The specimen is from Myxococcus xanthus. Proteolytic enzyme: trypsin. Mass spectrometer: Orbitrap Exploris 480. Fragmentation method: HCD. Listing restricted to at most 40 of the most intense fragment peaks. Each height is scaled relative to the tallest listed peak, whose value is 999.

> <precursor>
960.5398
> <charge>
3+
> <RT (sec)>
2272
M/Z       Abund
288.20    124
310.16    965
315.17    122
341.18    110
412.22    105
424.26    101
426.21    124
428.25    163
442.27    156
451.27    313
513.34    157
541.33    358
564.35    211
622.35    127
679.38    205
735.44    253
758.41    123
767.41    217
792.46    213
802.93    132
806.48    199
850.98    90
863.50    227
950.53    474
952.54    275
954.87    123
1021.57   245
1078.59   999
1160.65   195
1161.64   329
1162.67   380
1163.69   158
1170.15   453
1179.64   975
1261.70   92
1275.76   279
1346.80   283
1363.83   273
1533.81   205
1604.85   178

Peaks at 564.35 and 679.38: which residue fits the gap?
The match is aspartate (D): gap 115.03, residue mass 115.03.

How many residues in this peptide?
25 amino acid residues.

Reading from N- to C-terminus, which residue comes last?
Arginine, symbol R.

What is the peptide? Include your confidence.
LLSQVPDKAPIIAK(bio)TGASALDIYLR
Assignment confidence: fairly confident

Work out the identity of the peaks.
y2 (288.20), y3 (451.27), y4 (564.35), y5 (679.38), y6 (792.46), y7 (863.50), y8 (950.53), y9 (1021.57), y10 (1078.59), y11 (1179.64), y12 (1533.81), y12^2+ (767.41), y13 (1604.85), y13^2+ (802.93), y20^2+ (1170.15), b4 (442.27), b5 (541.33), b9 (952.54), b12 (1275.76), b13 (1346.80), y12-H2O^2+ (758.41), b4-H2O (424.26), a5 (513.34), parent-NH3^3+ (954.87), int SQV (315.17), int PDK (341.18), int SQVP (412.22), int AK(bio) (426.21), int LSQV (428.25), int PDKAPI (622.35)